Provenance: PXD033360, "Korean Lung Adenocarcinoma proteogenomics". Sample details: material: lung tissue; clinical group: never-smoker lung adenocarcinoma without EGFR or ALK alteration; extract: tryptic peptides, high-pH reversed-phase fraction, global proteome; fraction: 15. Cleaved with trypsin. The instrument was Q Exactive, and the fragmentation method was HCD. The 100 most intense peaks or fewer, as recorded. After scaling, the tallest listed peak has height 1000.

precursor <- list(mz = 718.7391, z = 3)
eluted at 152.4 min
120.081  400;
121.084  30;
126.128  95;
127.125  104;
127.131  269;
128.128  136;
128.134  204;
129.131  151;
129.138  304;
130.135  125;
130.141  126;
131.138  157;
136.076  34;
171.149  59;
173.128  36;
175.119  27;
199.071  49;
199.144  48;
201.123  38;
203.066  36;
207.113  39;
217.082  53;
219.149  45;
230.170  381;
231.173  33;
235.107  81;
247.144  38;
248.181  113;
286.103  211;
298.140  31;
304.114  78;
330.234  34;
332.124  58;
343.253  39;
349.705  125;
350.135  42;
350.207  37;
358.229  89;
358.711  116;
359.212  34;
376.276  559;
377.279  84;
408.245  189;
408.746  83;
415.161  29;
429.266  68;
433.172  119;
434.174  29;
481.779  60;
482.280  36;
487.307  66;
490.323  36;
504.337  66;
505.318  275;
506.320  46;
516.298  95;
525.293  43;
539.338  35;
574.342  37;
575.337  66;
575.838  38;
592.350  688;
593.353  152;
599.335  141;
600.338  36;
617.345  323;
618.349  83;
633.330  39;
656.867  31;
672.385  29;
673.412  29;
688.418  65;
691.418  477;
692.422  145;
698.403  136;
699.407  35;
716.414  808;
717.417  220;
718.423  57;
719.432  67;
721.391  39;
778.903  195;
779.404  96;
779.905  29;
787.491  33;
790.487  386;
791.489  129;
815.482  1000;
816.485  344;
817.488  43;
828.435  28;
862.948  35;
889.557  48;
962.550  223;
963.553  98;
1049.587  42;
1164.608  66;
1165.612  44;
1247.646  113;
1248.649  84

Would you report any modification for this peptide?
Yes. Mods: a TMT 6/10/11-plex tag on the N-terminus and a TMT 6/10/11-plex tag on K16.

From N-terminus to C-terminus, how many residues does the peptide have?
Its length is 16 residues.

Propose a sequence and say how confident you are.
1. (+229.16)-QASTVVFSDTVVVSEK(+229.16) (confident, 99%)

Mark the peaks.
815.482 b6+
716.414 b5+
592.350 y3+
376.276 y1+
691.418 y4+
120.081 imm(F)
790.487 y5+
230.170 tag ion
816.485 b6+ M+1
617.345 b4+
129.138 reporter ion
505.318 y2+
127.131 reporter ion
962.550 b7+
717.417 b5+ M+1
286.103 int SDT-H2O
128.134 reporter ion
131.138 reporter ion
593.353 y3+ M+1
129.131 reporter ion
692.422 y4+ M+1
599.335 b4-H2O+
128.128 reporter ion
698.403 b5-H2O+
791.489 y5+ M+1
130.141 reporter ion
130.135 reporter ion
1247.646 b10-H2O+
127.125 reporter ion
963.553 b7+ M+1
126.128 reporter ion
516.298 b3+
358.229 b1+
377.279 y1+ M+1
1248.649 b10-H2O+ M+1
618.349 b4+ M+1
235.107 int FS
304.114 int SDT
429.266 b2+
487.307 y2-H2O+
1164.608 b9+
688.418 a5+
171.149 int VV-CO
332.124 int FSD-H2O
718.423 b5+ M+2
217.082 int DT
199.071 int DT-H2O
889.557 y6+
199.144 int VV
506.320 y2+ M+1
219.149 int VF-CO
1165.612 b9+ M+1
817.488 b6+ M+2
1049.587 b8+
350.135 int FSD
207.113 int FS-CO
201.123 int TV
247.144 int VF
574.342 y3-H2O+
173.128 int TV-CO
600.338 b4-H2O+ M+1
203.066 int SD
699.407 b5-H2O+ M+1
330.234 a1+
231.173 tag ion M+1
787.491 a6+
121.084 imm(F) M+1
673.412 y4-H2O+

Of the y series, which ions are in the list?
y1, y2, y3, y4, y5 and y6.

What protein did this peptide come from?
E3 UFM1-protein ligase 1 (UFL1, O94874), residues 352 to 367.

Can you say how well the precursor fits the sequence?
theoretical_mz=718.7401; error=-1.4 ppm.